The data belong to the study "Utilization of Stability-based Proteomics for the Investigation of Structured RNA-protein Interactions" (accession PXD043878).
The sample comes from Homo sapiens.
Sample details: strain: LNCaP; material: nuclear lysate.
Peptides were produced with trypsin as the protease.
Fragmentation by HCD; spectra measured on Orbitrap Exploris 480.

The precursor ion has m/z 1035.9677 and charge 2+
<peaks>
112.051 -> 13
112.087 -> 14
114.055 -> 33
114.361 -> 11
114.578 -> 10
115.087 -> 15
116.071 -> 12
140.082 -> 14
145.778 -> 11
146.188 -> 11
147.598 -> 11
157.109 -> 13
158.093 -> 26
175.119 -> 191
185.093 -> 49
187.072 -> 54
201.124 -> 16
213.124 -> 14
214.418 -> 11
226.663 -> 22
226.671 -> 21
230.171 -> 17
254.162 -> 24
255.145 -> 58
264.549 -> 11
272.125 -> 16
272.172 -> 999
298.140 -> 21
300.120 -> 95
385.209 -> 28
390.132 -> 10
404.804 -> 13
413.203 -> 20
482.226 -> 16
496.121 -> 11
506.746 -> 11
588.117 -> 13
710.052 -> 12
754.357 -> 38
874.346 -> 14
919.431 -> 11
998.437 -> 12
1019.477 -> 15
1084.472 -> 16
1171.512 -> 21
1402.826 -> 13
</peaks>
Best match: [Acetyl]-AADISESSGADC[Methylthio]K[TMTpro]GDPR [0.90]
PTMs: acetylation on the N-terminus, methylthio (MMTS) blocking on C12 and a TMTpro tag on K13; Explained intensity: 81%; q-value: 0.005; Protein: Density-regulated protein (DENR, O43583); Position in protein: 2-18
Peak assignments: 175.119 y1; 272.172 y2; 114.055 b1; 185.093 b2; 300.120 b3; 413.203 b4; 157.109 y1-H2O; 158.093 y1-NH3; 254.162 y2-H2O; 255.145 y2-NH3; 482.226 b5-H2O; 272.125 a3; 385.209 a4; 187.072 internal-AD; 201.124 internal-IS; 754.357 internal-DC[Methylthio]K[TMTpro]G; 112.087 immonium R-NH3